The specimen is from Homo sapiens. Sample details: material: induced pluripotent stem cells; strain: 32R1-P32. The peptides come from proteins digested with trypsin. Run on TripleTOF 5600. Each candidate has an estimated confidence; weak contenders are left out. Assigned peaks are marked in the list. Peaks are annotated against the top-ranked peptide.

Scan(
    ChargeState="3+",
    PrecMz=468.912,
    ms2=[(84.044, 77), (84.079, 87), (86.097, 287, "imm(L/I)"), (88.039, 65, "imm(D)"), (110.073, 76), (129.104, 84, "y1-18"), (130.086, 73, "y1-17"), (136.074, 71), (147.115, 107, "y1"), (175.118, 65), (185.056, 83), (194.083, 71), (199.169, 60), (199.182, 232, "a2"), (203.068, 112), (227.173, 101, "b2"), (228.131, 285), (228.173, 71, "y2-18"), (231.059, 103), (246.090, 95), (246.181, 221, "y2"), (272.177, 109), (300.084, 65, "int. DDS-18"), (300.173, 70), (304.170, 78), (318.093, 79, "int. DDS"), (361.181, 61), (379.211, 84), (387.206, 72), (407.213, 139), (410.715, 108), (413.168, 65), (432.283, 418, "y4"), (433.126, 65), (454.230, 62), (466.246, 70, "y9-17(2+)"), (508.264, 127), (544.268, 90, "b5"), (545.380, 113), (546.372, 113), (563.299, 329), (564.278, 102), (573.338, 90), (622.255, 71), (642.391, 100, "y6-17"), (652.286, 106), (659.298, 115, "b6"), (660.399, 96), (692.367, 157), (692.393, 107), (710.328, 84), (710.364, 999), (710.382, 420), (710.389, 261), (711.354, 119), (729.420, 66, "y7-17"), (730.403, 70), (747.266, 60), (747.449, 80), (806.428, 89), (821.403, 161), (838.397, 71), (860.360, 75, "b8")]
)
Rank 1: IIDDSDSNLSVVK [55%]; ILDDSDSNLSVVK [40%]
The I/L forms fit the peaks equally well.
Precursor neutral mass: 1403.714 Da